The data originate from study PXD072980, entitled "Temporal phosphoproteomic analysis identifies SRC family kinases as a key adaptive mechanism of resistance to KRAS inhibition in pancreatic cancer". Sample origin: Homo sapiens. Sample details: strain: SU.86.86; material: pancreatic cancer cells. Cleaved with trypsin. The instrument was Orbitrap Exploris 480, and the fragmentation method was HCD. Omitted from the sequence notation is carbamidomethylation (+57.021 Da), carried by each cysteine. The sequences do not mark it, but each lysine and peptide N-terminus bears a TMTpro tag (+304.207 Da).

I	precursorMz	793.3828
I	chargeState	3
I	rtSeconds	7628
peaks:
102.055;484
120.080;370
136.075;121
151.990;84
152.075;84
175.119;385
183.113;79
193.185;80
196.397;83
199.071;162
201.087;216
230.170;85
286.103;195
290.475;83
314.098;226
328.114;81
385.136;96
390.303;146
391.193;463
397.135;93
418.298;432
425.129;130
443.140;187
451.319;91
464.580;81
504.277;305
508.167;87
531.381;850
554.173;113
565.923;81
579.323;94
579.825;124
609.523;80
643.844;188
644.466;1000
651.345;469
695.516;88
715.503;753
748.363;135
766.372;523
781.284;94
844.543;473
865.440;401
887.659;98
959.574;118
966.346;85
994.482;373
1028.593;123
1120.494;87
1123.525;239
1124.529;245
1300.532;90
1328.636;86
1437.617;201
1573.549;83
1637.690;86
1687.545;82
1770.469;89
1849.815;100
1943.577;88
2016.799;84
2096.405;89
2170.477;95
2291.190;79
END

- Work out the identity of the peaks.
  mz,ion
102.055,imm. E
120.080,imm. F
175.119,y1
201.087,internal-AE
390.303,a1
391.193,y3
418.298,b1
504.277,y4
531.381,b2
644.466,b3
651.345,y5
715.503,b4
748.363,y6-H2O
766.372,y6
844.543,b5
865.440,y7
959.574,b6
994.482,y8
1028.593,b7-H3PO4
1123.525,y9
1124.529,y9 isotope

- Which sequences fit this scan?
  LLLAEDS[Phospho]EEEVDFLSER
Confidence: 99%

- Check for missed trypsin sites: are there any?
  No.

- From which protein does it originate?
  Mediator of DNA damage checkpoint protein 1 (MDC1, Q14676), residues 162 to 178.

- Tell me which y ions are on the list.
  y1, y3, y4, y5, y6, y7, y8 and y9.

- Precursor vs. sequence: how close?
  Referenced to the computed m/z of 793.3827, the error is +0.1 ppm.